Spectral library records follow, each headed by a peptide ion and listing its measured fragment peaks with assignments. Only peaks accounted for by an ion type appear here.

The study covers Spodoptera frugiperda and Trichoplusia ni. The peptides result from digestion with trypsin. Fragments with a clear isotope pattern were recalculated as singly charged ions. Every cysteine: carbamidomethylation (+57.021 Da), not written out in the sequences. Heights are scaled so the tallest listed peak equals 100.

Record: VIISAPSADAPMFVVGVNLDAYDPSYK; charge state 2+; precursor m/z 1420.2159
167.082; 7 [int. PS-18]
185.092; 9 [int. PS]
185.165; 32 [a2]
213.160; 48 [b2]
229.100; 7 [int. PM]
310.176; 10 [y2]
326.245; 9 [b3]
371.156; 35 [int. PSAD]
376.169; 13 [int. PMF]
395.266; 16 [b4-18]
414.198; 8 [int. NLDA]
442.194; 24 [int. PSADA]
466.304; 11 [b5-18]
494.261; 100 [y4]
574.306; 9 [int. PMFVV]
609.286; 11 [y5]
631.330; 6 [int. PMFVVG]
772.350; 8 [y6]
843.385; 17 [y7]
958.412; 9 [y8]
1071.503; 8 [y9]
1185.543; 20 [y10]
1341.634; 31 [y12]
1440.698; 22 [y13]
1539.773; 9 [y14]
1914.932; 12 [y17]
Certainty: very strong, 99%

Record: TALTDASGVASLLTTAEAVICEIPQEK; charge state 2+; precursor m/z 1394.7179
173.092; 5 [b2]
226.118; 13 [int. PQ]
258.145; 6 [y2-18]
276.155; 7 [y2]
286.176; 5 [b3]
288.119; 4 [int. TDA]
355.161; 11 [int. PQE]
369.214; 3 [b4-18]
387.227; 3 [b4]
403.165; 5 [int. ICE]
483.257; 4 [y4-18]
484.244; 5 [b5-18]
501.267; 100 [y4]
555.277; 12 [b6-18]
573.286; 6 [b6]
614.352; 13 [y5]
699.331; 6 [b8-18]
717.343; 6 [b8]
798.402; 9 [b9-18]
816.417; 4 [b9]
869.437; 4 [b10-18]
903.425; 15 [y7]
1016.508; 11 [y8]
1069.564; 3 [b12-18]
1186.609; 3 [y10]
1315.660; 2 [y11]
1386.702; 5 [y12]
1588.785; 7 [y14]
1701.879; 7 [y15]
Certainty: very strong, 99%